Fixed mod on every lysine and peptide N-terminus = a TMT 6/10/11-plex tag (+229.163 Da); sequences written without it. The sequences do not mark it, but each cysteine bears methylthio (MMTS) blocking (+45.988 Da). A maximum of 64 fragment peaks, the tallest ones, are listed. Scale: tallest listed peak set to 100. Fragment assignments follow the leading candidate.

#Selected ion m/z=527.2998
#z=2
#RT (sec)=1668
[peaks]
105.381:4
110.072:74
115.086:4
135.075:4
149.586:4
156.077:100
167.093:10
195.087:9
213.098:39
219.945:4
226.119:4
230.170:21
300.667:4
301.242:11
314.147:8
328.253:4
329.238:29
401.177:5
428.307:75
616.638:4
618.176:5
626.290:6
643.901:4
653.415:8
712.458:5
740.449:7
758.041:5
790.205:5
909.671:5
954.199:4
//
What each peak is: y1 +H = 156.077 | y2 +G = 213.098 | y3 +T = 314.147 | y4 +S = 401.177 | y6 +PQ = 626.290 | b1 +V = 329.238 | b2 +V = 428.307 | b4 +PQ = 653.415 | b5 +S = 740.449 | y2-H2O = 195.087 | a1 = 301.242 | a5 = 712.458 | int(PQ) = 226.119 | immonium H = 110.072 | cleaved tag = 230.170
Match: VVPQSTGH
Conf.: very high
Alternatives: n/a
PTMs: only the fixed ones
Molecular formula: C43[13C]4H77N12[15N]O14
Monoisotopic mass: 1052.5817 Da
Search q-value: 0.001
From protein: Dehydrogenase/reductase SDR family member 11 (DHRS11, A0A2Z6DUF7)
Neutral mass: 1052.585 Da
Cleavage: one end was not made by the enzyme
Order not shown by the fragments: P3-Q4

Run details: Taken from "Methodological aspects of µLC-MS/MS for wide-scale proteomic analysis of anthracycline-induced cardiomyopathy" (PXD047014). The sample comes from Oryctolagus cuniculus. Conditions of this sample: strain: New Zealand White; material: left ventricular myocardium; tmt channels: daunorubicin-treated and saline control, 3 animals each. Digestion was done with trypsin. Spectra were acquired by HCD fragmentation; the instrument was Q Exactive.